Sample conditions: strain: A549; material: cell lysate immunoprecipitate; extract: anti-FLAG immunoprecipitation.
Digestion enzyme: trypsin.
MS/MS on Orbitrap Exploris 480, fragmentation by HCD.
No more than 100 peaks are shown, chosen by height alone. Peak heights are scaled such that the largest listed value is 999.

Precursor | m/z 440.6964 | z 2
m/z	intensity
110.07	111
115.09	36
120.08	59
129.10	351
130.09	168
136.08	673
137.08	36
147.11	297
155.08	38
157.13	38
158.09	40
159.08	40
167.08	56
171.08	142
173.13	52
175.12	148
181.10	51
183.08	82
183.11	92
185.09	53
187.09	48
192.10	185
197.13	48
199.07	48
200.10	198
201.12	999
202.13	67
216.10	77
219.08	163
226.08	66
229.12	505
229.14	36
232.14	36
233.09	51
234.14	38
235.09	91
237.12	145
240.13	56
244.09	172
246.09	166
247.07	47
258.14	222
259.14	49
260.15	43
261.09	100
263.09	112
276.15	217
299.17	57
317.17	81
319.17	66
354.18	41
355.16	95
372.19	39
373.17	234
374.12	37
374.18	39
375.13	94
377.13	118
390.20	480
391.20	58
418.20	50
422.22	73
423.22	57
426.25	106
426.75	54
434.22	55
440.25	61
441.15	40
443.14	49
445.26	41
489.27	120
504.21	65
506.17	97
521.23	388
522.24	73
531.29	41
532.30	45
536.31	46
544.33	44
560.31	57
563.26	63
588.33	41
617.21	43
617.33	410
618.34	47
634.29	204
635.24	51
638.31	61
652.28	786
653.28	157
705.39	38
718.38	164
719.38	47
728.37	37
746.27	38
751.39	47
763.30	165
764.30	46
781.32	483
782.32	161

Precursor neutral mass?
Take the m/z, subtract 1.00728, multiply what remains by 2, and you get 879.378 Da.

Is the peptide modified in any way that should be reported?
No, there is none to report.

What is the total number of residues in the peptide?
Number of residues: 7.

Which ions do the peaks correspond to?
147.11	y1 +K
276.15	y2 +E
390.20	y3 +N
521.23	y4 +M
652.28	y5 +M
781.32	y6 +E
229.12	b2 +VE
129.10	y1-H2O
130.09	y1-NH3
258.14	y2-H2O
372.19	y3-H2O
373.17	y3-NH3
504.21	y4-NH3
763.30	y6-H2O
201.12	a2
216.10	internal-NE-CO
226.08	internal-NE-H2O
233.09	internal-EM-CO
235.09	internal-MM-CO
244.09	internal-NE
246.09	internal-MN
261.09	internal-EM
263.09	internal-MM
375.13	internal-MNE
377.13	internal-MMN
506.17	internal-EMMN
202.13	a2 iso1
391.20	y3 iso1
522.24	y4 iso1
653.28	y5 iso1
764.30	y6-H2O iso1
782.32	y6 iso1

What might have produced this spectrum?
VEMMNEK
Certainty: near certain
Not ruled out: none in contention
Probably co-isolated: YTGAGLSGR/2 at m/z 441.22, with y1 175.12, y2 232.14, y3 319.17, y5 489.27, y6 560.31, y7 617.33, y8 718.38